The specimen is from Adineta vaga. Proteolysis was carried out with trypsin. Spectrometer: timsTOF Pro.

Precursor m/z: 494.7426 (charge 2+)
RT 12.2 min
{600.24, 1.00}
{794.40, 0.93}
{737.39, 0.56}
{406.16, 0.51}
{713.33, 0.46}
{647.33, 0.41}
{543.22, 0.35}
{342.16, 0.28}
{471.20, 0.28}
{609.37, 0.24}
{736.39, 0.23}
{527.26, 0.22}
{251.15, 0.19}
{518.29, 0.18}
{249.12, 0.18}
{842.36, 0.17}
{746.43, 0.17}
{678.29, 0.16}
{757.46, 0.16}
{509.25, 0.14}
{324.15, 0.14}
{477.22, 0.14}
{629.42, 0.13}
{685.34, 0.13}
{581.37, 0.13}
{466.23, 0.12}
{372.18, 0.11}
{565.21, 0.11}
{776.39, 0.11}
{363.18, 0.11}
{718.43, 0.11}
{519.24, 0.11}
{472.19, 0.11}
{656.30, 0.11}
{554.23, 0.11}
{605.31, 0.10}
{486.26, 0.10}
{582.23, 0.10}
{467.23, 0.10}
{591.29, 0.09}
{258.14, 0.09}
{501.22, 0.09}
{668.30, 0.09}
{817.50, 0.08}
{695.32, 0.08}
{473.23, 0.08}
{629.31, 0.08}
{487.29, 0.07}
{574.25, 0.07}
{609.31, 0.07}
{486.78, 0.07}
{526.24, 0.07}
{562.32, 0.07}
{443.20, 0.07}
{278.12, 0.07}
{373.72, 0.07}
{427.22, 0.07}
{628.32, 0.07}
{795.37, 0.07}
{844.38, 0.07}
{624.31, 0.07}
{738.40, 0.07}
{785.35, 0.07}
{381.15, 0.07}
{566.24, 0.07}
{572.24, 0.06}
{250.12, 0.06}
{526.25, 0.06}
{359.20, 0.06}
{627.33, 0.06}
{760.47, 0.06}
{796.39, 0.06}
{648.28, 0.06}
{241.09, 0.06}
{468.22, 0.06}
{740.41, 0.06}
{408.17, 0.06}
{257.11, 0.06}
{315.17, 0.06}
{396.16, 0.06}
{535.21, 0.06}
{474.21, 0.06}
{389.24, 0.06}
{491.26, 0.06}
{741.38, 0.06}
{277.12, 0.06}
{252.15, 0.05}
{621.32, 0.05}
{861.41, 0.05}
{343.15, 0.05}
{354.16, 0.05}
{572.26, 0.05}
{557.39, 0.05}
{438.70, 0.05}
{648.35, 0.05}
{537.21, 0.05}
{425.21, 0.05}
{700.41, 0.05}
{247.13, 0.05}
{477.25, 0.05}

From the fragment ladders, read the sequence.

The 2+ precursor at m/z 494.7426 corresponds to a neutral mass of 987.471 Da.

y ions, from the C-terminus, starting at water plus a proton (19.018):
y 389.24: +370.22 = a gap, not read here
y 518.29: +129.05 = E
y 647.33: +129.04 = E
y 794.40: +147.07 = F
The gap from the last y ion to the whole peptide (MH+) is 194.08, which corresponds to a gap that could be G + H

b ions: N-terminus first, starting mass one proton (1.007):
b 342.16: +341.15 = a gap, not read here
b 471.20: +129.04 = E
b 600.24: +129.04 = E
b 713.33: +113.09 = L/I
b 842.36: +129.03 = E
End of the b ladder to MH+ - H2O: 128.11 = K

Reading, N- to C-terminus: {194.08}FEELEK (unresolved stretches are given as masses). Mass does not tell L from I, so L stands for either.

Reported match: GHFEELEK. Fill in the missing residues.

194.08 = GH (calculated 194.080)
Total: 987.466 Da calculated, 987.471 Da from the precursor.

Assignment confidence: confident
Assigned peaks:
- 258.14: y2-H2O
- 324.15: b3-H2O
- 342.16: b3
- 372.18: internal EEL
- 389.24: y3
- 406.16: internal FEE
- 466.23: y7²⁺
- 471.20: b4
- 501.22: internal EELE
- 518.29: y4
- 519.24: internal FEEL
- 543.22: internal HFEE
- 582.23: b5-H2O
- 600.24: b5
- 629.31: y5-H2O
- 647.33: y5
- 685.34: a6
- 695.32: b6-H2O
- 713.33: b6
- 776.39: y6-H2O
- 794.40: y6
- 842.36: b7